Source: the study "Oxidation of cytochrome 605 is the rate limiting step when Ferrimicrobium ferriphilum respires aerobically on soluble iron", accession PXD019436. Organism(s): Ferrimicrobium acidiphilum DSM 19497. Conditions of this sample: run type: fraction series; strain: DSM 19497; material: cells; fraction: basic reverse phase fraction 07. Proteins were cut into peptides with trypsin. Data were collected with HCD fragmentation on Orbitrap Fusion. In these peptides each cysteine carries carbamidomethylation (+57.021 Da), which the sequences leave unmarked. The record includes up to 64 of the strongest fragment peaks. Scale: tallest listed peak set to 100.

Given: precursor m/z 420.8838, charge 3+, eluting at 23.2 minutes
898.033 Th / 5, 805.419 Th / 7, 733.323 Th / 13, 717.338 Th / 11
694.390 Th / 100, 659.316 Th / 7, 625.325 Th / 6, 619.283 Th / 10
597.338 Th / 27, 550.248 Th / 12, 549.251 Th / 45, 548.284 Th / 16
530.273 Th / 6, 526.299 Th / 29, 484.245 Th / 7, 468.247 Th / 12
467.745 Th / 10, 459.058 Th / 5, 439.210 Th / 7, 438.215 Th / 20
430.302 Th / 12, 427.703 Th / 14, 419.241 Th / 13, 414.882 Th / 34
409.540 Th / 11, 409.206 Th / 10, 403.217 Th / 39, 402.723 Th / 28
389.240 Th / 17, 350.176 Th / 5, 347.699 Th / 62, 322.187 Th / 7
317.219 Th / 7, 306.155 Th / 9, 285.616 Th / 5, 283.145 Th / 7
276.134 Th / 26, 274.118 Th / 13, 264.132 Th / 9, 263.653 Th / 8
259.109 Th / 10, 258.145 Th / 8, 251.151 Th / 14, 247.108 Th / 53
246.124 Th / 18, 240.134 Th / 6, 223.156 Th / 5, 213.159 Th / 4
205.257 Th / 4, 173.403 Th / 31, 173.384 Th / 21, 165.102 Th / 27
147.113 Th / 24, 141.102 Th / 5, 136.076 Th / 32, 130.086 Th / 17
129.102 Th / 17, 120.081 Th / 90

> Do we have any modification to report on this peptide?
None.

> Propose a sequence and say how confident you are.
QYFQPAHLEK
Assignment confidence: 0.99

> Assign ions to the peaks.
147.113 = y1, 389.240 = y3, 526.299 = y4, 263.653 = y4 2+, 597.338 = y5, 694.390 = y6, 347.699 = y6 2+, 129.102 = y1-H2O, 130.086 = y1-NH3, 258.145 = y2-H2O, 805.419 = y7-NH3, 402.723 = y7-H2O 2+, 403.217 = y7-NH3 2+, 274.118 = b2-H2O, 549.251 = b4-H2O, 717.338 = b6-H2O, 427.703 = b7-H2O 2+, 484.245 = b8-H2O 2+, 264.132 = a2, 414.882 = prec-H2O 3+, 223.156 = int(HL-CO), 251.151 = int(HL), 276.134 = int(FQ), 306.155 = int(PAH), 322.187 = int(AHL), 419.241 = int(PAHL), 548.284 = int(PAHLE), 120.081 = immonium F, 136.076 = immonium Y

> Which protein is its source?
Superoxide dismutase [Ni] (sodN, A0A0D8FWJ3), residues 148 to 157.

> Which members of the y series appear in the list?
y1, y3, y4, y5 and y6.

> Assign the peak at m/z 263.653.
The peak at m/z 263.653 is assigned to y4 2+, which represents the last 4 residues (HLEK), charge 2+.